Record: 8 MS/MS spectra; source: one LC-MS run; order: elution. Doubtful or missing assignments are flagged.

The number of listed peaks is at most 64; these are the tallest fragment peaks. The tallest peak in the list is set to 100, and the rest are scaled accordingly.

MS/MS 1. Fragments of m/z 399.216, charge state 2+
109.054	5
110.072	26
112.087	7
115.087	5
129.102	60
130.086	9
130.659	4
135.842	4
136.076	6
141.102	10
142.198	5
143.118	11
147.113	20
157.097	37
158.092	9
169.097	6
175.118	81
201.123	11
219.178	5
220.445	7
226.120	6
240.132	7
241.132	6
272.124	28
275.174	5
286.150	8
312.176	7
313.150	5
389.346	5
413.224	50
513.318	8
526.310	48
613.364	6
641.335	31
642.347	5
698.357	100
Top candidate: VGDITHR (prob. 95%)
What each peak is: 110.072 H immonium | 112.087 R-NH3 immonium | 129.102 a2 | 157.097 b2 | 158.092 y1-NH3 | 175.118 y1 | 272.124 b3 | 312.176 y2 | 413.224 y3 | 526.310 y4 | 641.335 y5 | 698.357 y6

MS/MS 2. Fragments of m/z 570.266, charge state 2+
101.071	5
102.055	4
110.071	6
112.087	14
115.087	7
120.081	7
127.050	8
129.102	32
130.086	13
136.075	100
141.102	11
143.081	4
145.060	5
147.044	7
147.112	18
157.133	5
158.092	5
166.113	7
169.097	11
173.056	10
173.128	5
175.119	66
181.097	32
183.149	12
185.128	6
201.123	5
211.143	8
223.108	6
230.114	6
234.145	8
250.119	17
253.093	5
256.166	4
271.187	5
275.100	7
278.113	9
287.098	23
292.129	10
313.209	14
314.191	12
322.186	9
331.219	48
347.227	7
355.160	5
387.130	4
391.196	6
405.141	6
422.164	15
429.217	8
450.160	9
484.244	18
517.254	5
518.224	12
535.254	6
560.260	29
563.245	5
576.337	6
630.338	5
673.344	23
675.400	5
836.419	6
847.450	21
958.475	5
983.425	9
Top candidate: GDNYLMDRR (prob. 90%)
What each peak is: 112.087 R-NH3 immonium | 136.075 Y immonium | 145.060 a2 | 158.092 y1-NH3 | 173.056 b2 | 175.119 y1 | 250.119 int(NY-CO) | 278.113 int(NY) | 287.098 b3 | 313.209 y2-H2O | 314.191 y2-NH3 | 331.219 y2 | 391.196 int(NYL) | 422.164 a4 | 429.217 y3-NH3 | 450.160 b4 | 484.244 y7^2 | 535.254 a5 | 560.260 y4-NH3 | 563.245 b5 | 673.344 y5-NH3

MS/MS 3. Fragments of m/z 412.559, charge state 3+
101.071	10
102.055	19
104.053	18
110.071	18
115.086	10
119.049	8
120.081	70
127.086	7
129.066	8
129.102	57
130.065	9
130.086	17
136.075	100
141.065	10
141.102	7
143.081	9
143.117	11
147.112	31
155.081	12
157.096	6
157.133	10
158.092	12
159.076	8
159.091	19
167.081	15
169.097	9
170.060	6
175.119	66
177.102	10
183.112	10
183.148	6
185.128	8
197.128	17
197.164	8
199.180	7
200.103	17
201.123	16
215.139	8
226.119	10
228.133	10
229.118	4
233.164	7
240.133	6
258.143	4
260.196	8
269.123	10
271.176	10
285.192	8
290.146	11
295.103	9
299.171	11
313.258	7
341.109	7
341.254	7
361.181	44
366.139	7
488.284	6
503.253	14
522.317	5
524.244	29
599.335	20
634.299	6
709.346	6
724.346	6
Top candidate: KLIEDLYADR (prob. 90%)
Protein: Uncharacterized protein (PCOR1329_LOCUS83561, A0ABN9YCA1) | Location: 831-840
What each peak is: 102.055 E immonium | 136.075 Y immonium | 158.092 y1-NH3 | 175.119 y1 | 290.146 y2 | 361.181 y3 | 524.244 y4 | 599.335 b5

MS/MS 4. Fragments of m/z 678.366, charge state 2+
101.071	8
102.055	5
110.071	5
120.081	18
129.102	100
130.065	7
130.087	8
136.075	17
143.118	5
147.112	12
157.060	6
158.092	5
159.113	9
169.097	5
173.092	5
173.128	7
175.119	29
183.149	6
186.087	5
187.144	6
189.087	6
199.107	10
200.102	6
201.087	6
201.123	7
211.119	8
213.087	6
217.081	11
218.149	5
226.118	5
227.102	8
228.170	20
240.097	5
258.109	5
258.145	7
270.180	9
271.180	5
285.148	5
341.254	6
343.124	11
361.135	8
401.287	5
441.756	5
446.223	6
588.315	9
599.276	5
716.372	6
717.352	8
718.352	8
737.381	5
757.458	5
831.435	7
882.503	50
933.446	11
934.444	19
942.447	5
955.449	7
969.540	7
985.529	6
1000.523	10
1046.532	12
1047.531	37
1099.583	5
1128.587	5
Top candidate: TERPDELNLLR (prob. 60%)
What each peak is: 102.055 E immonium | 158.092 y1-NH3 | 175.119 y1 | 213.087 b2-H2O | 271.180 y2-NH3 | 401.287 y3 | 599.276 b5 | 757.458 y6 | 955.449 b8 | 969.540 y8

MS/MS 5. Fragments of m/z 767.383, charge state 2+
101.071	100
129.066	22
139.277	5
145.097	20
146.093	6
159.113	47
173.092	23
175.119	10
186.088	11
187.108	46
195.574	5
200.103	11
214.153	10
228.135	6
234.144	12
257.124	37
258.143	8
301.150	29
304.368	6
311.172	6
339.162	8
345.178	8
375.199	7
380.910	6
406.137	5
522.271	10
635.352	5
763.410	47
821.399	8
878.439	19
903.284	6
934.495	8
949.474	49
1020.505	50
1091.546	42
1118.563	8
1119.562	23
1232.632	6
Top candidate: SVAGQAAADGALFAER (prob. 99%)
Protein: Coatomer beta subunit C-terminal domain-containing protein (PCOR1329_LOCUS41124, A0ABN9TPX8) | Location: 223-238
What each peak is: 101.071 Q immonium | 129.066 int(AG) | 159.113 a2 | 175.119 y1 | 186.088 int(GQ) | 187.108 b2 | 200.103 int(QA) | 228.135 int(VAG) | 257.124 int(AGQ) | 258.143 b3 | 375.199 y3 | 522.271 y4 | 635.352 y5 | 763.410 y7 | 878.439 y8 | 949.474 y9 | 1020.505 y10 | 1091.546 y11

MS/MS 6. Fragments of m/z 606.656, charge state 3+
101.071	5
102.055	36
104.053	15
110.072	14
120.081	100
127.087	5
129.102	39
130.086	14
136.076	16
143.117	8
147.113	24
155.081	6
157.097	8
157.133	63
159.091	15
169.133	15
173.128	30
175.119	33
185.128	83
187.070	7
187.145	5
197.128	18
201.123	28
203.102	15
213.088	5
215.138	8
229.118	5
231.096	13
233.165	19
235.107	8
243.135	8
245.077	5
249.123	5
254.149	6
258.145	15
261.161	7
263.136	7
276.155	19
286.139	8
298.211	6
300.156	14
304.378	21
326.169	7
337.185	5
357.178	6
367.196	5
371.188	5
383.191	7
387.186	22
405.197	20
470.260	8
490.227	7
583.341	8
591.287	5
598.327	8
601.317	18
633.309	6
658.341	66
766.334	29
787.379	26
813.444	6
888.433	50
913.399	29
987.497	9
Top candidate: LAVGELFTVTEGPVEEK (prob. 99%)
Protein: Uncharacterized protein (PCOR1329_LOCUS28086, A0ABN9SAM1) | Location: 623-639
What each peak is: 102.055 E immonium | 120.081 F immonium | 127.087 int(GP-CO) | 129.102 y1-H2O | 130.086 y1-NH3 | 147.113 y1 | 155.081 int(GP) | 157.097 int(VG) | 157.133 a2 | 169.133 int(PV-CO) | 173.128 int(TV-CO) | 185.128 b2 | 187.070 int(GE) | 197.128 int(PV) | 201.123 int(TV) | 203.102 y3^2 | 213.088 int(TE-H2O) | 215.138 int(EL-CO) | 229.118 int(VE) | 231.096 int(TE) | 233.165 int(LF-CO) | 243.135 int(EL) | 249.123 int(FT) | 254.149 int(GPV) | 258.145 y2-H2O | 261.161 int(LF) | 276.155 y2 | 286.139 int(VGE) | 300.156 int(GEL) | 326.169 int(PVE) | 357.178 int(AVGE) | 383.191 int(EGPV) | 387.186 y3-H2O | 405.197 y3 | 470.260 b5 | 583.341 b6 | 601.317 y5 | 658.341 y6 | 787.379 y7 | 813.444 b8-H2O | 888.433 y8 | 987.497 y9

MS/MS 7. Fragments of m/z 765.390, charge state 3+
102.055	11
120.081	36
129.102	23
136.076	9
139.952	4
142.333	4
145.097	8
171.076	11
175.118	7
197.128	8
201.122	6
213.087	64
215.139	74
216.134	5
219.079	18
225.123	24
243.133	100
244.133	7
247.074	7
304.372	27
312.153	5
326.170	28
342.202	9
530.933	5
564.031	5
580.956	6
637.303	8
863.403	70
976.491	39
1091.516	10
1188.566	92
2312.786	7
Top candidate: not identified

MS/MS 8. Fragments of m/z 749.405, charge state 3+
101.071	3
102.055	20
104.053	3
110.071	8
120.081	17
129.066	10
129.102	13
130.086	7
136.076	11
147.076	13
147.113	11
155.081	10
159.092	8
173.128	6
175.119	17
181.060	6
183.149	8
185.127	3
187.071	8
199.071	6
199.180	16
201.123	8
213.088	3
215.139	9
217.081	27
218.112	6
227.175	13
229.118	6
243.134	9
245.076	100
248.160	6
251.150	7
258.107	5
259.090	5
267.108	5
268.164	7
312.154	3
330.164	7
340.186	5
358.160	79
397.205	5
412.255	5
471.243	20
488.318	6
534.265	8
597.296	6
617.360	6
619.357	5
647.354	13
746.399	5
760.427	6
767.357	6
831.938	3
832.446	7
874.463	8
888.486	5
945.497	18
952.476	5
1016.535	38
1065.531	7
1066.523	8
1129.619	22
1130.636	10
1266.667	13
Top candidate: DELLIGPLEHLAAQEETVIR (prob. 99%)
Protein: Uncharacterized protein (PCOR1329_LOCUS74079, A0ABN9XBU9) | Location: 449-468
What each peak is: 101.071 Q immonium | 102.055 E immonium | 110.071 H immonium | 155.081 int(GP) | 173.128 int(TV-CO) | 175.119 y1 | 185.127 int(LA) | 199.180 int(LL-CO) | 201.123 int(TV) | 215.139 int(EL-CO) | 217.081 a2 | 227.175 int(LL) | 243.134 int(EL) | 245.076 b2 | 251.150 int(HL) | 258.107 int(QE) | 259.090 int(EE) | 267.108 int(EH) | 268.164 int(IGP) | 330.164 a3 | 340.186 int(PLE) | 358.160 b3 | 397.205 int(GPLE) | 471.243 b4 | 488.318 y4 | 617.360 y5 | 746.399 y6 | 831.938 y15^2 | 874.463 y7 | 888.486 y16^2 | 945.497 y8 | 1016.535 y9 | 1129.619 y10 | 1266.667 y11

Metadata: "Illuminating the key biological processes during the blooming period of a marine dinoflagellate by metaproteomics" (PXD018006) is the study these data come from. Species sampled: Prorocentrum donghaiense. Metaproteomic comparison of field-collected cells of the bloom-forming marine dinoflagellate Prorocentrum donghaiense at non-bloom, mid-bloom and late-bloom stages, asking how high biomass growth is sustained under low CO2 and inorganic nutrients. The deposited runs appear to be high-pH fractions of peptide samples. Experimental condition: material: cells (field phytoplankton); setting: coastal sea, dinoflagellate bloom area; extract: tryptic peptides, high-pH reversed-phase fraction. The digesting enzyme was trypsin. Which instrument and fragmentation? Q Exactive HF and HCD.